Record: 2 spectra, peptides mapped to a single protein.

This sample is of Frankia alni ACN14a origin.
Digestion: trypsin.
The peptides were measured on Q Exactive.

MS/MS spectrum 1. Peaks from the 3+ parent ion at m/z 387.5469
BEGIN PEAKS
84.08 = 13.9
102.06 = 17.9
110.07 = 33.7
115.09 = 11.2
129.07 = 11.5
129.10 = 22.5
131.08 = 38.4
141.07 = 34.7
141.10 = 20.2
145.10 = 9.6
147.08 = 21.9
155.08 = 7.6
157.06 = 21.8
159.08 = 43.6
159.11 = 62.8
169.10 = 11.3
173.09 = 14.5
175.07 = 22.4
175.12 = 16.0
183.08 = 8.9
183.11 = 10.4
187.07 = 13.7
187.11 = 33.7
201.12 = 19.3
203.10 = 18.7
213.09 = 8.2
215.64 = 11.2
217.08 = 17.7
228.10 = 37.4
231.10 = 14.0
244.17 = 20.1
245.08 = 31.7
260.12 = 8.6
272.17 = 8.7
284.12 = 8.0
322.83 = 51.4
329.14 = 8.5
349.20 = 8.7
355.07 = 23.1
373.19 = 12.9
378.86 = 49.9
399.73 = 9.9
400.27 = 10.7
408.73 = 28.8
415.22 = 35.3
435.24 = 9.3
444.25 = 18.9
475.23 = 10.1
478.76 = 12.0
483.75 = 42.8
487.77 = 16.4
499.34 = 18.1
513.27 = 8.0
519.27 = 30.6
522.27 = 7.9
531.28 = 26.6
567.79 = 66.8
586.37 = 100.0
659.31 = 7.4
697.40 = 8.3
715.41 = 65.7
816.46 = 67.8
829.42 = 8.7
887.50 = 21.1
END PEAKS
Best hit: VSSATESVRPK - 0.99
Annotation: y5 586.37 | y7 816.46 | y6 715.41 | a2 159.11 | b2 187.11 | y7++ 408.73 | y10++ 531.28 | y1-H2O 129.10 | y8 887.50 | y2 244.17 | y8++ 444.25 | y4 499.34 | Imm-E 102.06 | y9++ 487.77 | Imm-K-NH3 84.08 | y9-H2O++ 478.76 | b2-H2O 169.10 | y3 400.27 | y7-H2O++ 399.73 | y8-H2O++ 435.24 | y6-H2O++ 349.20 | internal SAT 260.12 | y6-H2O 697.40 | y10-H2O++ 522.27

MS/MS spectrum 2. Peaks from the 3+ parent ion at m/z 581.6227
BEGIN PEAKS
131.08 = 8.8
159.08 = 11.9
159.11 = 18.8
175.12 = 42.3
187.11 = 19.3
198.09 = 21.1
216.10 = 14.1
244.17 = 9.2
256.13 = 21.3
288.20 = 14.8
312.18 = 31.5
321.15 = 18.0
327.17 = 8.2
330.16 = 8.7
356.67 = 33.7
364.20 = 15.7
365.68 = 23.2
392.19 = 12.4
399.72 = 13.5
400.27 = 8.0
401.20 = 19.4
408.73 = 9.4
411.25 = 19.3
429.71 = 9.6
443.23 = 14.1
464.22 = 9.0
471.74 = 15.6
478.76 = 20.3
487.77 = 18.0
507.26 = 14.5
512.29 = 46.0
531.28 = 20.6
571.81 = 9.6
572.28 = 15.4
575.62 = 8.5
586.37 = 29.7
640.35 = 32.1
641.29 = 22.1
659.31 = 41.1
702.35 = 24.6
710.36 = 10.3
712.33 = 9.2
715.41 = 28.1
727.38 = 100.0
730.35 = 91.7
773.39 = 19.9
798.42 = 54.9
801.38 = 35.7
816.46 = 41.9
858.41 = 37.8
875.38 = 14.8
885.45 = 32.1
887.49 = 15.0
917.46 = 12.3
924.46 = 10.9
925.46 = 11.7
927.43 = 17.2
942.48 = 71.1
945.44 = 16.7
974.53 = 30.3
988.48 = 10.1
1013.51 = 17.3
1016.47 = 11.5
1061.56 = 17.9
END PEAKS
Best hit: ARDTAGSAAGSASQTVHR - 0.99
Annotation: y6 727.38 | b8 730.35 | y9 942.48 | y7 798.42 | y4 512.29 | y1 175.12 | b7 659.31 | b10 858.41 | b9 801.38 | b8-H2O++ 356.67 | y8 885.45 | y5 640.35 | y2 312.18 | a8 702.35 | b8++ 365.68 | internal SQ-H2O 198.09 | a9 773.39 | b9++ 401.20 | y3 411.25 | b7-H2O++ 321.15 | y10 1013.51 | b11-H2O 927.43 | b11 945.44 | y6++ 364.20 | y9++ 471.74 | b6 572.28 | y10++ 507.26 | internal SQ 216.10 | y8++ 443.23 | y7++ 399.72 | b9-H2O++ 392.19 | internal SA 159.08 | y9-H2O isotope 925.46 | b12 1016.47 | y9-H2O 924.46 | y6-NH3 710.36 | a12 988.48 | b10++ 429.71 | b8-H2O 712.33 | b11-H2O++ 464.22 | internal SA-CO 131.08 | b7++ 330.16 | p-H2O+++ 575.62
Probably mixed in: VSSATESVRPK/2 at m/z 580.82, with b2 187.11 | y2 244.17 | y3 400.27 | y5 586.37 | y6 715.41 | y7 816.46 | b9 917.46 | y9 974.53 | y10 1061.56

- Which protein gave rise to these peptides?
  DUF3618 domain-containing protein (FRAAL0499, Q0RTC7).

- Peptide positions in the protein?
  VSSATESVRPK (48-58), ARDTAGSAAGSASQTVHR (98-115).

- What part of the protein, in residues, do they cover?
  They cover 29 of 181 residues (16%).